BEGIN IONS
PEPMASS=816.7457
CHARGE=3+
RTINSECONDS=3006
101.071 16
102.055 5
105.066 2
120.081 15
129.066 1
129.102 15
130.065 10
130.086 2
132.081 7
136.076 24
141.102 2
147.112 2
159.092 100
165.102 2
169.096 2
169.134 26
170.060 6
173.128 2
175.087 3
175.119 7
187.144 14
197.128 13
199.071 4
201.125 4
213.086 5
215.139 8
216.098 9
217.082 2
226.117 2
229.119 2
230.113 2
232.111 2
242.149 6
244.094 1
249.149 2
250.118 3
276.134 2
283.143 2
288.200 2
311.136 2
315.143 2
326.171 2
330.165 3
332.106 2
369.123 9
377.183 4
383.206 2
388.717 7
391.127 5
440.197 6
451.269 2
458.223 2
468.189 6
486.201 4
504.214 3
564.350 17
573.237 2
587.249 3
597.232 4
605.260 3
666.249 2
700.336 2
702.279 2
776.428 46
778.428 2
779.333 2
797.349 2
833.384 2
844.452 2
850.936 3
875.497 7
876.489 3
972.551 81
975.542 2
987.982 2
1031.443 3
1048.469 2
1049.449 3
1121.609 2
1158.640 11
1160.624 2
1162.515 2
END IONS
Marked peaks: 175.119 = y1; 288.200 = y2; 451.269 = y3; 564.350 = y4; 776.428 = y6; 388.717 = y6^2; 875.497 = y7; 972.551 = y8; 1158.640 = y9; 215.139 = b2; 330.165 = b3; 458.223 = b4; 605.260 = b5; 1049.449 = b9; 1162.515 = b10; 197.128 = b2-18; 587.249 = b5-18; 700.336 = b6-18; 1031.443 = b9-18; 187.144 = a2; 199.071 = int. SE-18; 201.125 = int. ID-28; 213.086 = int. PD; 216.098 = int. DQ-28; 217.082 = int. SE; 229.119 = int. ID; 242.149 = int. LQ; 244.094 = int. DQ; 315.143 = int. QW; 326.171 = int. PDI; 332.106 = int. N(+0.98)SE; 383.206 = int. WPV; 391.127 = int. DQM(+15.99); 504.214 = int. IDQM(+15.99); 101.071 = imm. Q; 102.055 = imm. E; 136.076 = imm. Y; 159.092 = imm. W
Candidate: TIDQM(+15.99)LN(+0.98)SELQWPVPDIYLR (prob. 85%) or TIDQM(+15.99)LNSELQWPVPDIYLR via the M+1 peak (prob. 10%)
Deamidation and a 13C precursor both add about 1 Da.
Chemical formula: C110H170N26O35S | Calculated mass: 2447.2043 Da | Mass error: +4.5 ppm | Cleavages seen: 14 of 19 | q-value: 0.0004 | Protein: Apolipoprotein B-100 (APOB, P04114) | Residues: 2675-2694 | Protein's organism: Homo sapiens | Neutral mass: 2447.215 Da | Order taken from the database: T1-I2, L6-E9, P15-D16

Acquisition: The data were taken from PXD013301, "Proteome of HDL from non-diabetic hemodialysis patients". The sample was obtained from Homo sapiens. Sample details: material: HDL from plasma; clinical group: hemodialysis, non-diabetic. The digestion used trypsin. The mass spectrometer used for acquisition was Q Exactive.